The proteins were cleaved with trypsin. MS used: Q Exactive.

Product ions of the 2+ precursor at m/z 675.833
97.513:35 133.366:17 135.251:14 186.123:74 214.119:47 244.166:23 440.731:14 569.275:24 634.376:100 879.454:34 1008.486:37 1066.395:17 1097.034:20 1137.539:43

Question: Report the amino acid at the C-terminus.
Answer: K, lysine.

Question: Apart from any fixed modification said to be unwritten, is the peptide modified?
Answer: No, there is none to report.

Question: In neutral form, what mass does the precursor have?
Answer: The expression (m/z − 1.00728) × 2 evaluates to 1349.651 Da.

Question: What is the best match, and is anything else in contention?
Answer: NVEENMPHRPK
Certainty: 99%
Alternatives: none found

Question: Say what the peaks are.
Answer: 244.166 y2+, 634.376 y5+, 879.454 y7+, 1008.486 y8+, 1137.539 y9+, 569.275 y9++, 214.119 b2+, 186.123 a2+

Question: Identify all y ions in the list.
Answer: y2, y5, y7, y8 and y9.

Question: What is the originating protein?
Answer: Putative ribosomal protein L2 (C3747_31g178, A0A2V2X2X6, Trypanosoma cruzi), residues 343 to 353 (other genes whose proteins hold it: 2).